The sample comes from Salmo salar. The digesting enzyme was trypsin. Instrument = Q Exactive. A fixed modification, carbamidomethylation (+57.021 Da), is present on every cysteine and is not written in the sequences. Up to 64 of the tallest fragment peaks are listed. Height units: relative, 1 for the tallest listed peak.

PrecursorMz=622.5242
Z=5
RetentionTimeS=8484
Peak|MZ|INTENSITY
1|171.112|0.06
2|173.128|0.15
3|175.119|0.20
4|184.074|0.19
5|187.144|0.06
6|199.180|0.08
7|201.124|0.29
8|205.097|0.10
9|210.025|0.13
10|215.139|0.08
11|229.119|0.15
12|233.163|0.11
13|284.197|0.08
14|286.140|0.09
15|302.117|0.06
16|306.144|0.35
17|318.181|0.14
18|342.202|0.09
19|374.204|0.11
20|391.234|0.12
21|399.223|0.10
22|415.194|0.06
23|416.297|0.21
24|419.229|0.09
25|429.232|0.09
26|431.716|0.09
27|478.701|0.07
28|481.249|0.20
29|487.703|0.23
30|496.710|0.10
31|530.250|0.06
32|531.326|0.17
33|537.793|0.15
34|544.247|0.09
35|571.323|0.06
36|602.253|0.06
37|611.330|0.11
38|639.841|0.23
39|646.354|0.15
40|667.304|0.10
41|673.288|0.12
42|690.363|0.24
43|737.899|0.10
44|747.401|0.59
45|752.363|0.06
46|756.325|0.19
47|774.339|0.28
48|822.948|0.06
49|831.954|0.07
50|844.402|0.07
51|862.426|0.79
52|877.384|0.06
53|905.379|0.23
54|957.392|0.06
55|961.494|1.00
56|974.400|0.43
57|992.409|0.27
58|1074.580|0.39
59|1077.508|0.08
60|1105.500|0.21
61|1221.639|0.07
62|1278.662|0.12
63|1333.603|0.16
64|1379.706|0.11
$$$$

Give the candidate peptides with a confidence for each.
NSERDATMSILDIGLLTGFIVDTDDLKR
Confidence: 99%

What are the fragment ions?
{"int(IG)": 171.112, "int(SI-CO)": 173.128, "y1": 175.119, "b2-H2O": 184.074, "int(LT-CO)": 187.144, "int(SI)": 201.124, "int(GF)": 205.097, "int(LT)": 215.139, "int(LD)": 229.119, "int(IGL)": 284.197, "int(DIG)": 286.140, "int(TGF)": 306.144, "int(GFI)": 318.181, "int(ILD)": 342.202, "y6 2+": 374.204, "int(LDIG)": 399.223, "y3": 416.297, "int(LTGF)": 419.229, "int(SILD)": 429.232, "y7 2+": 431.716, "y8 2+": 481.249, "b9-H2O 2+": 487.703, "b9 2+": 496.710, "y4": 531.326, "y9 2+": 537.793, "b10-H2O 2+": 544.247, "b5": 602.253, "y10 2+": 611.330, "y11 2+": 639.841, "y5": 646.354, "b12 2+": 667.304, "b6": 673.288, "y12 2+": 690.363, "y13-H2O 2+": 737.899, "y6": 747.401, "b14 2+": 752.363, "b7-H2O": 756.325, "b7": 774.339, "y15-H2O 2+": 822.948, "y15 2+": 831.954, "y7": 862.426, "a8": 877.384, "b8": 905.379, "y8": 961.494, "b9-H2O": 974.400, "b9": 992.409, "y9": 1074.580, "b10": 1105.500, "y10": 1221.639, "y11": 1278.662, "b12": 1333.603, "y12": 1379.706}

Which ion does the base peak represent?
Peak at m/z 961.494, assigned y8: the last 8 residues (VDTDDLKR), charge 1+.

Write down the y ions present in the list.
y1, y3, y4, y5, y6, y7, y8, y9, y10, y11, y12 and y15.